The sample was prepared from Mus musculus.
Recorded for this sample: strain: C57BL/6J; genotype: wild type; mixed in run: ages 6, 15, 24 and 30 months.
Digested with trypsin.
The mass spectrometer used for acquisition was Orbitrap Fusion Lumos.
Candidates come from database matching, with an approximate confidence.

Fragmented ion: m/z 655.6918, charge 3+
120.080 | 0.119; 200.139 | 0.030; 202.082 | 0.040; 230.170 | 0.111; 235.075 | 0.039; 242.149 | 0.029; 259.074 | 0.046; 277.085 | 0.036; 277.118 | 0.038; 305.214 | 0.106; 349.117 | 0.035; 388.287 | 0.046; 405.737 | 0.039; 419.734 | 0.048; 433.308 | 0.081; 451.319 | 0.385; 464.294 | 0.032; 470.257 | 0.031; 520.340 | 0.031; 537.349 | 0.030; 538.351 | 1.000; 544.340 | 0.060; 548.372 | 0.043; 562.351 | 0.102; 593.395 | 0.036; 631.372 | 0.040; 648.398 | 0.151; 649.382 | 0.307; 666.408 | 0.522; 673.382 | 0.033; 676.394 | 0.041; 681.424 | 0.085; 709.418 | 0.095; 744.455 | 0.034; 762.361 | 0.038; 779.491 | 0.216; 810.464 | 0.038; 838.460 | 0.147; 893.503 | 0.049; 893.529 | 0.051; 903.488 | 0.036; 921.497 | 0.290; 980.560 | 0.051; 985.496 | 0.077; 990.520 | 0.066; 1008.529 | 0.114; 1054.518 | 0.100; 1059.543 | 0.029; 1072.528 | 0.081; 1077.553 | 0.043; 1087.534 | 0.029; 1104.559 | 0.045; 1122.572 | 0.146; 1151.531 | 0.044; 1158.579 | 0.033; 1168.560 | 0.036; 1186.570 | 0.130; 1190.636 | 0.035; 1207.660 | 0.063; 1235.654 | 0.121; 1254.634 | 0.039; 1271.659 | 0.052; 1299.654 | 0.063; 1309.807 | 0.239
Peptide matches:
* K[TMTpro]EFEM[Oxidation]SNLQSK[TMTpro] | low, 60%
* [TMTpro]-KEFEM[Oxidation]SNLQSK[TMTpro] | low, 40%
Observed mass: 1964.054 Da
Fragment annotation for the leading candidate: 120.080 (immonium F) | 202.082 (int(SN)) | 235.075 (int(M[Oxidation]S)) | 242.149 (int(LQ)) | 259.074 (int(EM[Oxidation]-H2O)) | 277.085 (int(EM[Oxidation])) | 277.118 (int(EF)) | 305.214 (cleaved tag) | 349.117 (int(M[Oxidation]SN)) | 419.734 (b4++) | 433.308 (y1-H2O+) | 451.319 (y1+) | 520.340 (y2-H2O+) | 538.351 (y2+) | 544.340 (b2-H2O+) | 562.351 (b2+) | 648.398 (y3-H2O+) | 649.382 (y3-NH3+) | 666.408 (y3+) | 681.424 (a3+) | 709.418 (b3+) | 779.491 (y4+) | 810.464 (a4+) | 838.460 (b4+) | 893.529 (y5+) | 921.497 (b5-CH4SO+) | 980.560 (y6+) | 985.496 (b5+) | 1008.529 (b6-CH4SO+) | 1054.518 (b6-H2O+) | 1072.528 (b6+) | 1122.572 (b7-CH4SO+) | 1158.579 (a7+) | 1168.560 (b7-H2O+) | 1186.570 (b7+) | 1235.654 (b8-CH4SO+) | 1271.659 (a8+) | 1299.654 (b8+)